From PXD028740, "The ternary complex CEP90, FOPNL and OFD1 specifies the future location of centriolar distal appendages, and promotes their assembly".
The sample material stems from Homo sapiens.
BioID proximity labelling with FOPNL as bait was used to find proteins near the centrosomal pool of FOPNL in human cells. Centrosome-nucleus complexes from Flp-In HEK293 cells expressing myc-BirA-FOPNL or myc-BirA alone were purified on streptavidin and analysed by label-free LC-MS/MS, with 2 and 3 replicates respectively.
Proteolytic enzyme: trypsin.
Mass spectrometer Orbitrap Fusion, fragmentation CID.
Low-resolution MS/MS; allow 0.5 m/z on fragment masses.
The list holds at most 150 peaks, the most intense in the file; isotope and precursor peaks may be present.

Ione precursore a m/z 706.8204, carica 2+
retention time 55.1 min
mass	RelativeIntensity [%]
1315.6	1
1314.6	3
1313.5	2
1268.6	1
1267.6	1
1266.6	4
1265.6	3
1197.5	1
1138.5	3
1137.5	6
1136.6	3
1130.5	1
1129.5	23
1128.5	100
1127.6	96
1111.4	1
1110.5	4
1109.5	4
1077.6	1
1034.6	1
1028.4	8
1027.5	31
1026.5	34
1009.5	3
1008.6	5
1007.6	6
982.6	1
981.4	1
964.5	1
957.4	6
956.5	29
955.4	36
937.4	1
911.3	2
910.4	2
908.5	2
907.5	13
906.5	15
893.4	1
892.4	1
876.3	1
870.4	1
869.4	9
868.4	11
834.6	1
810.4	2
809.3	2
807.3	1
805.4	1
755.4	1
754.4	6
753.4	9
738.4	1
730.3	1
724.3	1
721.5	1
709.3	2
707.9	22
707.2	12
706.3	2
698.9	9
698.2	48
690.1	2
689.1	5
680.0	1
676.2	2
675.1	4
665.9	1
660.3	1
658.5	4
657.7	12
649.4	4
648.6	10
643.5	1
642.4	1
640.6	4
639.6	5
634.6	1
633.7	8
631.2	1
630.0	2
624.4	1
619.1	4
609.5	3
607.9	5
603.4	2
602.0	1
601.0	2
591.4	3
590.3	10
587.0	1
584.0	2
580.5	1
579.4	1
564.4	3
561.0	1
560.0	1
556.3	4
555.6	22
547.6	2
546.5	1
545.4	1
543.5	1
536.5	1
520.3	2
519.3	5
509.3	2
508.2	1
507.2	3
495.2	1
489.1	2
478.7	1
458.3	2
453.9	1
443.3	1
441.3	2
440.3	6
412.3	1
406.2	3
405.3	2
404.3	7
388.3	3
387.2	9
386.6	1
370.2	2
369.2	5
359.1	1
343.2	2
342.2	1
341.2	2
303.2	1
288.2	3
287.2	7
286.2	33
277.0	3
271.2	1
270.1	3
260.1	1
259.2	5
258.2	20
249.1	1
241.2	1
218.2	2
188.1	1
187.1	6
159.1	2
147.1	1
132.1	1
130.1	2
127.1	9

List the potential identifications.
VWTASDYADGEAK 99%

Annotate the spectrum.
218.2 y(2), 404.3 y(4), 519.3 y(5), 590.3 y(6), 753.4 y(7), 868.4 y(8), 955.4 y(9), 1026.5 y(10), 1127.6 y(11), 564.4 y(11)^2+, 1313.5 y(12), 657.7 y(12)^2+, 286.2 b(2), 387.2 b(3), 1266.6 b(12), 130.1 y(1)-NH3, 1109.5 y(11)-H2O, 555.6 y(11)-H2O^2+, 369.2 b(3)-H2O, 440.3 b(4)-H2O, 258.2 a(2), 698.2 precursor-H2O^2+, 159.1 imm W, 370.2 b(3)-H2O 13C, 388.3 b(3) 13C, 405.3 y(4) 13C, 520.3 y(5) 13C, 591.4 y(6) 13C, 754.4 y(7) 13C, 1267.6 b(12) 13C